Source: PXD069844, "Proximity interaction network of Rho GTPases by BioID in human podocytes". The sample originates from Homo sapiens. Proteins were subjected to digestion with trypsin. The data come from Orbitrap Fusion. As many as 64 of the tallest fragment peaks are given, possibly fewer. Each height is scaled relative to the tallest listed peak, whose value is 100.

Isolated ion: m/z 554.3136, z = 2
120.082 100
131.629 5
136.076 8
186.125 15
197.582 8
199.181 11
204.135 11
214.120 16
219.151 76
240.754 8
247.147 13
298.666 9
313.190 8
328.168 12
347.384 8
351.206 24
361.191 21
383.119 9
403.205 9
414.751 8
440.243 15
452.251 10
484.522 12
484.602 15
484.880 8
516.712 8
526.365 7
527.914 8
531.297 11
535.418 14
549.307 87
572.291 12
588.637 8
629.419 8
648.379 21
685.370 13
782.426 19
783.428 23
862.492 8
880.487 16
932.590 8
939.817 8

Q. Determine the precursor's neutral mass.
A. Take the m/z, subtract 1.00728, multiply what remains by 2, and you get 1106.613 Da.

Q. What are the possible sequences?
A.
#1 FVNVVPTFGK [99%]

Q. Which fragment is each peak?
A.
m/z 120.08: imm(F)
m/z 186.13: y2-H2O
m/z 204.14: y2
m/z 214.12: int(VN)
m/z 219.15: a2
m/z 247.15: b2
m/z 313.19: int(VNV)
m/z 351.21: y3
m/z 361.19: b3
m/z 452.25: y4
m/z 531.30: y5-H2O
m/z 549.31: y5
m/z 648.38: y6

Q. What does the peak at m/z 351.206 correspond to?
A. Ion: y3. m/z: 351.206. Corresponds to the last 3 residues (FGK), charge 1+.

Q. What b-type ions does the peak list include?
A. b2 and b3.

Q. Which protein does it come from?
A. Ubiquitin-like FUBI-ribosomal protein eS30 fusion protein (FAU, P62861), residues 116 to 125.